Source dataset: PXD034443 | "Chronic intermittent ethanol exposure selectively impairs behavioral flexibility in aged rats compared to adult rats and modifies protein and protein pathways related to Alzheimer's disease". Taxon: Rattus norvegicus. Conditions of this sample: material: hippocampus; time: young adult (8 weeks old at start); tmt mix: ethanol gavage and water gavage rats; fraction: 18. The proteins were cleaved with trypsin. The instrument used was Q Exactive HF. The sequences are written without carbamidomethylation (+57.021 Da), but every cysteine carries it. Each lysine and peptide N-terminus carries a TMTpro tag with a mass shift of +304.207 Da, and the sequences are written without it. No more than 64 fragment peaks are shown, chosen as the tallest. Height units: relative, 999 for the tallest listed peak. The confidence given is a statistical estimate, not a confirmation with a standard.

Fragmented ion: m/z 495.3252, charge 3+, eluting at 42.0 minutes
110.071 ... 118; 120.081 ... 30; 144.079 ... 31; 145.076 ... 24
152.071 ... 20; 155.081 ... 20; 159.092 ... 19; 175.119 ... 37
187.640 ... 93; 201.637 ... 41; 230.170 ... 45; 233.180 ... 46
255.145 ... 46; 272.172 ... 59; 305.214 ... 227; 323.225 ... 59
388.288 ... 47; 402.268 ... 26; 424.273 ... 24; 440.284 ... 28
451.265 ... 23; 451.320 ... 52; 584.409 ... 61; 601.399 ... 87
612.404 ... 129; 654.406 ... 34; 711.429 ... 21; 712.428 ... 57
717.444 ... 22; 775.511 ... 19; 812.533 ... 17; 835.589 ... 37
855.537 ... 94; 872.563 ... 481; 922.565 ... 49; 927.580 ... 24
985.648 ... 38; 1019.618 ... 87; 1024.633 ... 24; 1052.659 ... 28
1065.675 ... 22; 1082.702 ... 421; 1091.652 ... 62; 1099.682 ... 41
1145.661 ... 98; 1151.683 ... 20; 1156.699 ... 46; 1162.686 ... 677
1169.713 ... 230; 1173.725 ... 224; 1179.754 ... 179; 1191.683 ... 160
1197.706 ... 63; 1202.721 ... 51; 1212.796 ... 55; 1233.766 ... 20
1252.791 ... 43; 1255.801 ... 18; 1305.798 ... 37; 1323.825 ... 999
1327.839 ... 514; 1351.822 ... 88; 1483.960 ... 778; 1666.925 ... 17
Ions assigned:
175.119  y1
255.145  y2-NH3
272.172  y2
305.214  intact tag
402.268  b1
584.409  a3
601.399  PAK internal
612.404  b3
775.511  y4
855.537  y5-NH3
872.563  y5
985.648  y6
1065.675  y7-NH3
1082.702  y7
1212.796  b6
1483.960  precursor
Rank 1: PPIPAKPR
Estimated probability: 99%
Mods: only the fixed ones | Formula: C57[13C]14H120N14[15N]4O15 | Precursor mass error: +0.4 ppm | Bonds covered: 6 of 7 | Source protein: Myelin-associated oligodendrocyte basic protein (Mobp, Q63327) | Protein positions: 108-115 | Organism: Rattus norvegicus | Cleavage: one end was not made by the enzyme